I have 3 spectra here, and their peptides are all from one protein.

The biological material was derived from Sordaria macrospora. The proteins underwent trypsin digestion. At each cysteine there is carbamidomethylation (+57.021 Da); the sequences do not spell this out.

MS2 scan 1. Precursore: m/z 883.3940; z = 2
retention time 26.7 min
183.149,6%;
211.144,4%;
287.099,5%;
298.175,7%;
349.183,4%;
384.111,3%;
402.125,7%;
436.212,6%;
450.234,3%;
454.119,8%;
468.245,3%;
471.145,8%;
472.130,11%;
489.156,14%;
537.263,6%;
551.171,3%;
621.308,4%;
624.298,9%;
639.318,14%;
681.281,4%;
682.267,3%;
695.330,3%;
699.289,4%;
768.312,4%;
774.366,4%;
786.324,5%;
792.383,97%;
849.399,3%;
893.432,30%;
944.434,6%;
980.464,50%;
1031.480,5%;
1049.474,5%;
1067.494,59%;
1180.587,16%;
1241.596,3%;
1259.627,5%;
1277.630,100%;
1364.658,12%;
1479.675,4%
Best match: DGNDSPLSSTPASTSSSR
Probability: 99%
Peak annotations: 183.149 -> int(PL-CO), 211.144 -> int(PL), 287.099 -> b3+, 298.175 -> int(SPL), 349.183 -> y3+, 384.111 -> b4-H2O+, 402.125 -> b4+, 436.212 -> y4+, 471.145 -> b5-H2O+, 472.130 -> b5-NH3+, 489.156 -> b5+, 537.263 -> y5+, 624.298 -> y6+, 639.318 -> y13++, 681.281 -> b7-H2O+, 682.267 -> b7-NH3+, 695.330 -> y7+, 699.289 -> b7+, 768.312 -> b8-H2O+, 774.366 -> y8-H2O+, 786.324 -> b8+, 792.383 -> y8+, 893.432 -> y9+, 980.464 -> y10+, 1049.474 -> y11-H2O+, 1067.494 -> y11+, 1180.587 -> y12+, 1259.627 -> y13-H2O+, 1277.630 -> y13+, 1364.658 -> y14+, 1479.675 -> y15+

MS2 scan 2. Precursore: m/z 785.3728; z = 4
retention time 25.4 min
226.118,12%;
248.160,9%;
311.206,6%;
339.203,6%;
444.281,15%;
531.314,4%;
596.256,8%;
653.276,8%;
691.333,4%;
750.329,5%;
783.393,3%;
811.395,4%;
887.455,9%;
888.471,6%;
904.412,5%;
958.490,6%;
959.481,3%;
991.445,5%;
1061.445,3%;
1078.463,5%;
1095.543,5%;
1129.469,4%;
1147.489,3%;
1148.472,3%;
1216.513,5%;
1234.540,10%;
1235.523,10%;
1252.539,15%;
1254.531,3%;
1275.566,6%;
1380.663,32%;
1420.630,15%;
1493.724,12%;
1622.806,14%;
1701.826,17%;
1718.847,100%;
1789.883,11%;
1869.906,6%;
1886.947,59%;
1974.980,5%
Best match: WNSHAGPPGSSSSPAPGAIGGGNHANQNSPVTK
Probability: 99%
Peak annotations: 226.118 -> int(AGP), 248.160 -> y2+, 339.203 -> int(PGAI), 444.281 -> y4+, 531.314 -> y5+, 596.256 -> b5+, 653.276 -> b6+, 750.329 -> b7+, 811.395 -> y17++, 887.455 -> y8+, 904.412 -> b9+, 958.490 -> y9+, 991.445 -> b10+, 1061.445 -> b11-NH3+, 1078.463 -> b11+, 1095.543 -> y10+, 1147.489 -> b12-H2O+, 1148.472 -> b12-NH3+, 1234.540 -> b13-H2O+, 1235.523 -> b13-NH3+, 1252.539 -> b13+, 1380.663 -> y14+, 1420.630 -> b15+, 1493.724 -> y15+, 1701.826 -> y18-NH3+, 1718.847 -> y18+, 1789.883 -> y19+, 1869.906 -> y20-NH3+, 1886.947 -> y20+

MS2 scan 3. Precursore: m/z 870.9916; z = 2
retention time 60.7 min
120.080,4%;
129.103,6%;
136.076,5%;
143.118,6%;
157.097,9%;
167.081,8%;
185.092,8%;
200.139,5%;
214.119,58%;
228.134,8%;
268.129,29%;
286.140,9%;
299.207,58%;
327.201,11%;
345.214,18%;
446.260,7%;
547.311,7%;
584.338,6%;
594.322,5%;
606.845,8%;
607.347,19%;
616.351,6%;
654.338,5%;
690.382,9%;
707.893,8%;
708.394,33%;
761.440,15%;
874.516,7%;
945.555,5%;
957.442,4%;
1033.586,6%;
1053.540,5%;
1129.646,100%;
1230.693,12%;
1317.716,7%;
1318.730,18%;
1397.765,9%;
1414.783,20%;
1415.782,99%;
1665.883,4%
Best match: VGGLPSTPSAITLTTPTK
Probability: 99%
Peak annotations: 129.103 -> a2+, 157.097 -> b2+, 167.081 -> int(PS-H2O), 185.092 -> int(PS), 214.119 -> b3+, 228.134 -> int(GGL), 268.129 -> int(PST-H2O), 286.140 -> int(PST), 299.207 -> a4+, 327.201 -> b4+, 345.214 -> y3+, 446.260 -> y4+, 547.311 -> y5+, 594.322 -> b7-H2O+, 606.845 -> y12-H2O++, 707.893 -> y14++, 761.440 -> y7+, 874.516 -> y8+, 945.555 -> y9+, 1129.646 -> y11+, 1230.693 -> y12+, 1317.716 -> y13+, 1397.765 -> y14-NH3+, 1414.783 -> y14+

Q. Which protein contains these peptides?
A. Uncharacterized protein (SMACR_00659, A0A8S8ZSS0).

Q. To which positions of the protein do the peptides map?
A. DGNDSPLSSTPASTSSSR (34-51), VGGLPSTPSAITLTTPTK (69-86), WNSHAGPPGSSSSPAPGAIGGGNHANQNSPVTK (99-131).

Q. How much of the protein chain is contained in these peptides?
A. Residues covered: 69; residues in the protein: 613; coverage: 11%.